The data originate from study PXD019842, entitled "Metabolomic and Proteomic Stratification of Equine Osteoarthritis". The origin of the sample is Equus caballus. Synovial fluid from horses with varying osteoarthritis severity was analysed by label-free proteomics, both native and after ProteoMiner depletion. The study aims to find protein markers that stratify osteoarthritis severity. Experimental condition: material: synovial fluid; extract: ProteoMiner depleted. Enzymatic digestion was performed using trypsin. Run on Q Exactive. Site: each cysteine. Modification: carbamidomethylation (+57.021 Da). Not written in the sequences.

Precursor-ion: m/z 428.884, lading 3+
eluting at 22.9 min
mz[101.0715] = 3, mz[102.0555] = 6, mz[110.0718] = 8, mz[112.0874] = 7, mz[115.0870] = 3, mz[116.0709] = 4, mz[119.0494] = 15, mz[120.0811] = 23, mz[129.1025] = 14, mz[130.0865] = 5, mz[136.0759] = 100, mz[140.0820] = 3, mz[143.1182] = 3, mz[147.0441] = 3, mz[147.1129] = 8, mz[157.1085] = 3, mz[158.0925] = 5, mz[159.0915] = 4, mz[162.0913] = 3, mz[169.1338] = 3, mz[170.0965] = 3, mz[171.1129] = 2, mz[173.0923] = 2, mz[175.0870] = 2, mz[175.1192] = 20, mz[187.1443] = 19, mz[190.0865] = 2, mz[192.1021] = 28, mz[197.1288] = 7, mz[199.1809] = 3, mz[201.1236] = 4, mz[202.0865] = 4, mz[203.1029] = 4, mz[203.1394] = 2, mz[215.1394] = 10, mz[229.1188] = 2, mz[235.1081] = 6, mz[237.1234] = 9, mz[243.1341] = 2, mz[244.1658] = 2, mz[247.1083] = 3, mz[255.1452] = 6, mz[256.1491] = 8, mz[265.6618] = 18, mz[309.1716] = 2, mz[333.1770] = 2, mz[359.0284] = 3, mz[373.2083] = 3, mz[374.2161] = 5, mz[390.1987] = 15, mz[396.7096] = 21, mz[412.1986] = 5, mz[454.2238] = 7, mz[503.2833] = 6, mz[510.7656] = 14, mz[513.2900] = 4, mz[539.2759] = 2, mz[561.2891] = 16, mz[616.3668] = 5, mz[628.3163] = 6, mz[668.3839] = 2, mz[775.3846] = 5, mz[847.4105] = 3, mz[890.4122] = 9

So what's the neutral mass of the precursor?
Take the m/z, subtract 1.00728, multiply what remains by 3, and you get 1283.630 Da.

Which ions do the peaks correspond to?
y1 at 175.1192, y3 at 374.2161, y4^2 at 265.6618, y6^2 at 396.7096, y7^2 at 454.2238, y8^2 at 510.7656, y9^2 at 561.2891, y1-H2O at 157.1085, y1-NH3 at 158.0925, y4-NH3 at 513.2900, y5-NH3 at 628.3163, y6-NH3 at 775.3846, y7-NH3 at 890.4122, b2-H2O at 247.1083, a2 at 237.1234, int TL-CO at 187.1443, int TL-H2O at 197.1288, int LD-CO at 201.1236, int TL at 215.1394, int LD at 229.1188, immonium Q at 101.0715, immonium R-NH3 at 112.0874, immonium F at 120.0811, immonium Y at 136.0759

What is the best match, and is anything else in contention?
YTLDFDRAQR
Confidence: 99%
Looks chimeric with: ELLIGGEK, charge 2, m/z 429.75; its peaks: y1 at 147.1129, b2 at 243.1341, y3 at 333.1770, y4 at 390.1987, y5 at 503.2833, y6 at 616.3668